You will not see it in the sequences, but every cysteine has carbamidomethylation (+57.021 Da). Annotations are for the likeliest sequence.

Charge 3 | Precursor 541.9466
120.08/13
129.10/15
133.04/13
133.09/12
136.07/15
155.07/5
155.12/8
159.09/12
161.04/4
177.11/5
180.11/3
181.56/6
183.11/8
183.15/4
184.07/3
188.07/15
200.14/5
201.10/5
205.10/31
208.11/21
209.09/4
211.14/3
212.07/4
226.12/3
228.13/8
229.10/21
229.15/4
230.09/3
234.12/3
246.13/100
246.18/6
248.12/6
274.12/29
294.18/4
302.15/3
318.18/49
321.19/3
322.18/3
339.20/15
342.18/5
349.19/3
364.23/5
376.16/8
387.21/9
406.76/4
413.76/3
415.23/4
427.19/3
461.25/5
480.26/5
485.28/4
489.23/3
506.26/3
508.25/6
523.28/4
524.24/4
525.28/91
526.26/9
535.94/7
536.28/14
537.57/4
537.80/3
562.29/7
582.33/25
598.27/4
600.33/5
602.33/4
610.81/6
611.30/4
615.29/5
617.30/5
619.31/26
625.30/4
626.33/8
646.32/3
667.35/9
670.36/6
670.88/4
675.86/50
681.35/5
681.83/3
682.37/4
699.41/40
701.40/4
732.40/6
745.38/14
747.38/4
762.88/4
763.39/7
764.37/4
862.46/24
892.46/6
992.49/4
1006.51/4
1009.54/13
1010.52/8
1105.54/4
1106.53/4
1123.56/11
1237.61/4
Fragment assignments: 246.13 a2 | 675.86 y11^2 | 699.41 y6 | 274.12 b2 | 619.31 y10^2 | 582.33 PREAK internal | 862.46 y7 | 136.07 Imm-Y | 536.28 precursor-H2O^3 isotope | 133.04 a1 | 120.08 Imm-F | 1009.54 y8 | 667.35 y11-NH3^2 | 387.21 b3 | 376.16 NNF internal | 535.94 precursor-H2O^3 | 562.29 y9^2 | 610.81 y10-NH3^2 | 246.18 y2 | 732.40 y12^2 | 615.29 b5 | 1237.61 y10 | 229.15 y2-NH3 | 485.28 REAK internal | 682.37 y6-NH3
Putative peptide: CLLNNFYPREAKV (99%)
Modified residues: only the fixed ones
Explained intensity: 43%
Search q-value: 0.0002
Measured neutral mass: 1622.818 Da
Residues whose order the peaks leave open: P8-A11, K12-V13

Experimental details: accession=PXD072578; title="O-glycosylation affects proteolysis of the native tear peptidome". The sample was prepared from Homo sapiens. The sample: material: tear fluid; extract: endogenous peptides (10 kDa filtrate). No enzymatic digestion preceded the measurement of these peptides. Tandem mass spectra were obtained on Orbitrap Eclipse by means of HCD fragmentation.